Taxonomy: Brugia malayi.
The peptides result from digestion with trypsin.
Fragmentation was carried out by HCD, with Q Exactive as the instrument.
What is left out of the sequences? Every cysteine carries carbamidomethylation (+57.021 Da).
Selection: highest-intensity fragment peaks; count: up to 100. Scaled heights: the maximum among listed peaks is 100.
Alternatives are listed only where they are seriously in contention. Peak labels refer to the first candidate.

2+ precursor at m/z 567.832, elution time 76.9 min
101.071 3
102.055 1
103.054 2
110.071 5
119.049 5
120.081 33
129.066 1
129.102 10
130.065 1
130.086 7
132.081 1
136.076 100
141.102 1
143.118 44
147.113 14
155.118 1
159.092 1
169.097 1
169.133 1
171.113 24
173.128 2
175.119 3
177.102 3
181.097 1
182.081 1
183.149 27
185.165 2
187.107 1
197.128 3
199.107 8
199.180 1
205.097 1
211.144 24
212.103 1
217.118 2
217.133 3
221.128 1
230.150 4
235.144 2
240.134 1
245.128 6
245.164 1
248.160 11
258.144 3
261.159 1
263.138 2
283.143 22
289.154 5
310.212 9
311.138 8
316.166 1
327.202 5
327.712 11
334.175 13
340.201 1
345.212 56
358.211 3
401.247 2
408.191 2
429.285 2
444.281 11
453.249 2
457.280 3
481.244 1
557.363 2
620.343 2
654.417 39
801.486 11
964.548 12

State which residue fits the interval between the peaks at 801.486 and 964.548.
Between the peaks lies a gap of 163.062, matching tyrosine (Y), for which the residue mass is 163.063.

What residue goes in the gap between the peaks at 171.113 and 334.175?
Observed 163.062, residue mass 163.063, matched to tyrosine (Y).

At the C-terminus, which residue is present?
Lysine, symbol K.

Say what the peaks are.
imm F: 120.08
y1-H2O: 129.10
y1-NH3: 130.09
imm Y: 136.08
a2: 143.12
y1: 147.11
internal-VP-CO: 169.13
b2: 171.11
internal-PT-H2O: 181.10
internal-PI-CO: 183.15
internal-VP: 197.13
internal-PT: 199.11
internal-PI: 211.14
internal-FP-CO: 217.13
y2-H2O: 230.15
internal-VY-CO: 235.14
internal-FP: 245.13
y2: 248.16
internal-VY: 263.14
internal-YF-CO: 283.14
internal-PIV: 310.21
internal-YF: 311.14
b3-H2O: 316.17
y3-H2O: 327.20
y6++: 327.71
b3: 334.18
y3: 345.21
internal-FPI: 358.21
y7++: 401.25
internal-YFP: 408.19
y4: 444.28
a4: 453.25
internal-FPIV: 457.28
b4: 481.24
y5: 557.36
y6: 654.42
y7: 801.49
y8: 964.55

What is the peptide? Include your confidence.
* AVYFPIVPTK: very strong, 99%

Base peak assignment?
Identity of m/z 136.076: imm Y - the immonium ion of tyrosine.